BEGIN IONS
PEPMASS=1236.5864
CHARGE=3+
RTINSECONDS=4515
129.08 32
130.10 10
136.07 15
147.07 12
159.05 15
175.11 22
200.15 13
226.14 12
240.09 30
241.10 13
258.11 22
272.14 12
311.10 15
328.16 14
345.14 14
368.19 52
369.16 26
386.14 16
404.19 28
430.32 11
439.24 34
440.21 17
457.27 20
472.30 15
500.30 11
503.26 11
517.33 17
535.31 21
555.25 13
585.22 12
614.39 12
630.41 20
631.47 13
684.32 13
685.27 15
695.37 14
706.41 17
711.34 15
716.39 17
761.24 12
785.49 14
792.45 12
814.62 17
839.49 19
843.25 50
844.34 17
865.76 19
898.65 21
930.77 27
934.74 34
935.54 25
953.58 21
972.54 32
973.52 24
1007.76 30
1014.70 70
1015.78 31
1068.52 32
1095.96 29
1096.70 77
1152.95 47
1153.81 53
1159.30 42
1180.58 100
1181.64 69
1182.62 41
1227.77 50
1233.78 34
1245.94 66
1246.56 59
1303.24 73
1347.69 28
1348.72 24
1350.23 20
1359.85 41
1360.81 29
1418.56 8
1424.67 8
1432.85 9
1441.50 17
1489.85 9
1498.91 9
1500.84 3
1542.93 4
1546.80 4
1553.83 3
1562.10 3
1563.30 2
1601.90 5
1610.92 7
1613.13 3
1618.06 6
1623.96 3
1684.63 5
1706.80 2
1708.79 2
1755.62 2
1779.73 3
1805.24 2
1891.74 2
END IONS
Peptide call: EQQAQQNYLNSVIYTN(deam)QPTAHYYLQFNTSSR - 35%; EQQAQQNYLNSVIYTNQ(deam)PTAHYYLQFNTSSR - 35%; EQQAQQNYLN(deam)SVIYTNQPTAHYYLQFNTSSR - 15%; EQQAQQNYLNSVIYTNQPTAHYYLQ(deam)FNTSSR - 5%
Same sequence; the site is what is uncertain.
Protein: RIB43A-like with coiled-coils protein 1 (Ribc1, Q9D0B8)
Position in protein: 349-379
Taxon: Mus musculus
Neutral mass: 3706.737 Da
Fragment assignments for the first candidate:
m/z 175.11: y1
m/z 711.34: y6
m/z 839.49: y7
m/z 1684.63: y14
m/z 843.25: y14(2+)
m/z 1014.70: y17(2+)
m/z 1096.70: y18(2+)
m/z 1152.95: y19(2+)
m/z 1245.94: y21(2+)
m/z 1303.24: y22(2+)
m/z 1359.85: y23(2+)
m/z 1441.50: y24(2+)
m/z 1562.10: y26(2+)
m/z 258.11: b2
m/z 386.14: b3
m/z 457.27: b4
m/z 585.22: b5
m/z 240.09: b2-18
m/z 368.19: b3-18
m/z 439.24: b4-18
m/z 695.37: b6-18
m/z 685.27: a6
m/z 136.07: immonium Y

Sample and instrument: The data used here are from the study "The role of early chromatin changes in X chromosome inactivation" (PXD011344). Sample from Mus musculus. The protease here was trypsin. Tandem mass spectra were obtained on Orbitrap Fusion by means of HCD fragmentation. MS2 resolution: low (0.5 m/z tolerance).